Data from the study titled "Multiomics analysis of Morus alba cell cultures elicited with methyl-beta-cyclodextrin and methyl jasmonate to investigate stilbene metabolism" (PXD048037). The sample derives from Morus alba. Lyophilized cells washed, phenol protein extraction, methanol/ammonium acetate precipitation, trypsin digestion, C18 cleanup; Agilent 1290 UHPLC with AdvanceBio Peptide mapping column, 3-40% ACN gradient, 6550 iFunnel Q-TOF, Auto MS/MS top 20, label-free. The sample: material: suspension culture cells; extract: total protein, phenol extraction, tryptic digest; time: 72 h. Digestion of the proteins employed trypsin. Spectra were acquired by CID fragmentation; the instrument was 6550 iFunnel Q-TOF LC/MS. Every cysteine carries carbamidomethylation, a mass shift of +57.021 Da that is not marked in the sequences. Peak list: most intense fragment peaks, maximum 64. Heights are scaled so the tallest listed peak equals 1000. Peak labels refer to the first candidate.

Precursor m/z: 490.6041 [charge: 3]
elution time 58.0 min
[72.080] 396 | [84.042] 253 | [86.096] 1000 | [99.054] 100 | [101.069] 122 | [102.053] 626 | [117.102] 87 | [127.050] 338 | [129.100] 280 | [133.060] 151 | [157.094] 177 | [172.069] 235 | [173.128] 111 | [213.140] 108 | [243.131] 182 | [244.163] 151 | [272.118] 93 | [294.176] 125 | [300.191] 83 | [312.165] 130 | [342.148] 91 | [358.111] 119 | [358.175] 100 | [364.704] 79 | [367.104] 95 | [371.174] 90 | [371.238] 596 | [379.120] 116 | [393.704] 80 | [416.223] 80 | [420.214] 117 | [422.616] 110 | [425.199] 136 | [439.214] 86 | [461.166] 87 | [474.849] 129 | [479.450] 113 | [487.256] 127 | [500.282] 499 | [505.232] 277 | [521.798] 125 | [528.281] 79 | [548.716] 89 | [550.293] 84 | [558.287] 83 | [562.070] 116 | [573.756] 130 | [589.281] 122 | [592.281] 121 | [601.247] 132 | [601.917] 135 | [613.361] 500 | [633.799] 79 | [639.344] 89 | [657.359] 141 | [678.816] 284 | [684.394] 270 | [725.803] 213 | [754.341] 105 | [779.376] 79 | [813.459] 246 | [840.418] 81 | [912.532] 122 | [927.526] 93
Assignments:
* 371.238 = y3
* 500.282 = y4
* 613.361 = y5
* 684.394 = y6
* 813.459 = y7
* 912.532 = y8
* 172.069 = b2
* 358.175 = b4
* 558.287 = b6
* 657.359 = b7
* 639.344 = b7-18
* 840.418 = b9-17
* 300.191 = internal-VVT
* 72.080 = Imm-V
* 86.096 = Imm-L/I
* 102.053 = Imm-E
Proposed peptide: GNSVVTVEALEPVR
P(correct): 99%
Other candidates: none
Molecular formula: C63H108N18O22
Calculated monoisotopic mass: 1468.7886 Da
Explained intensity: 44%
Bonds covered: 8 of 13
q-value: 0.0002
Source protein: Small nuclear ribonucleoprotein G (L484_019147, W9RGQ3)
Position in protein: 64-77
Order not fixed by the main ion series: G1-N2, S3-V4, V5-T6, P12-R14